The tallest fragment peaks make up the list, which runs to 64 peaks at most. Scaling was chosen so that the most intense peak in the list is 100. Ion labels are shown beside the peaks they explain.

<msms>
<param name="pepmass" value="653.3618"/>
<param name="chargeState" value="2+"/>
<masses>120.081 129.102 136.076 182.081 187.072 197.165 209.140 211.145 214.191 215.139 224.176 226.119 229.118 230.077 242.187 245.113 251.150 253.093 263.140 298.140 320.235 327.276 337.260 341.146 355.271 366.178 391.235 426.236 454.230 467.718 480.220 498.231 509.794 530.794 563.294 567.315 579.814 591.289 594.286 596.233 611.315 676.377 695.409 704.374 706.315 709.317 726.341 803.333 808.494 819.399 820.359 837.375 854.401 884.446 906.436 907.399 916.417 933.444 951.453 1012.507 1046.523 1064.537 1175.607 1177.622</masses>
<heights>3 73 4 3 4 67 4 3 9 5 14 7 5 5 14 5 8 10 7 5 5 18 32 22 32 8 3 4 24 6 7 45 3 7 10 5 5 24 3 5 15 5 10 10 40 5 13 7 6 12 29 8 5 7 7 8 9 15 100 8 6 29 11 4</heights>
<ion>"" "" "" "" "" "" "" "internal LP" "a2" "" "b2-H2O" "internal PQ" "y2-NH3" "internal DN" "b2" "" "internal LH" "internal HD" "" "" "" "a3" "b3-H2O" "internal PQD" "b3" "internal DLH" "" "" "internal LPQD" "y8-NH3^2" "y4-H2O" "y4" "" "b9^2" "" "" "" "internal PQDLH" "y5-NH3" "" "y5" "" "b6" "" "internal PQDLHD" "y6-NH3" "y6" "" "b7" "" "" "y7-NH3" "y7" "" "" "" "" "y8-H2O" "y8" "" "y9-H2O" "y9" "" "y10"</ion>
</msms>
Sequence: KILPQDLHDNL [99%]
Molecular formula: C58H96N16O18
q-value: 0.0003
Taxon: Caenorhabditis elegans
Order not fixed by the main ion series: H8-D9, N10-L11

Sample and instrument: The sample was taken from Caenorhabditis elegans. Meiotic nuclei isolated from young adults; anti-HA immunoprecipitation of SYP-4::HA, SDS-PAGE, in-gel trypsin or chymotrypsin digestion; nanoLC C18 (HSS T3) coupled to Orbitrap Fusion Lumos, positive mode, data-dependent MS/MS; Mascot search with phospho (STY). Peptides were generated by digestion with chymotrypsin.